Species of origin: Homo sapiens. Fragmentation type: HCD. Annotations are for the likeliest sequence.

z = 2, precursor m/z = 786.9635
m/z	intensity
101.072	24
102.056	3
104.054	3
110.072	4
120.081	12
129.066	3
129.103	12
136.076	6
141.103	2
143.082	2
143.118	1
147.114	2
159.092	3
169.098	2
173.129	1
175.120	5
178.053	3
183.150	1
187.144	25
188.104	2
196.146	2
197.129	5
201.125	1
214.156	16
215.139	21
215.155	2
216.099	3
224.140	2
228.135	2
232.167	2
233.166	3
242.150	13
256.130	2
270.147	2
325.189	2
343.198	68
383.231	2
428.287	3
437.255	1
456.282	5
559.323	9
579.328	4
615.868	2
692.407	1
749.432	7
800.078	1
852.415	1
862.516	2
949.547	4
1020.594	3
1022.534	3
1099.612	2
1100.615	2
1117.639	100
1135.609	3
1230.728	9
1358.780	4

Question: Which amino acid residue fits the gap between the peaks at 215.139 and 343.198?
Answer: The gap amounts to 128.059; the matching residue is glutamine (Q) at residue mass 128.059.

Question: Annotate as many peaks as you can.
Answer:
101.072	imm(Q)
120.081	imm(F)
141.103	internal PA-CO
169.098	internal PA
173.129	internal SL-CO
175.120	y1
187.144	a2
197.129	b2-H2O
201.125	internal SL
214.156	internal IQ-CO
215.139	b2
228.135	internal GLG
242.150	internal IQ
256.130	internal PAS
325.189	b3-H2O
343.198	b3
428.287	a4
456.282	b4
559.323	y11²⁺
579.328	y5
615.868	y12²⁺
692.407	y6
749.432	y7
862.516	y8
949.547	y9
1020.594	y10
1100.615	y11-NH3
1117.639	y11
1230.728	y12
1358.780	y13

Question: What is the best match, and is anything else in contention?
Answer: TIQIPASLGLGFISR [99%]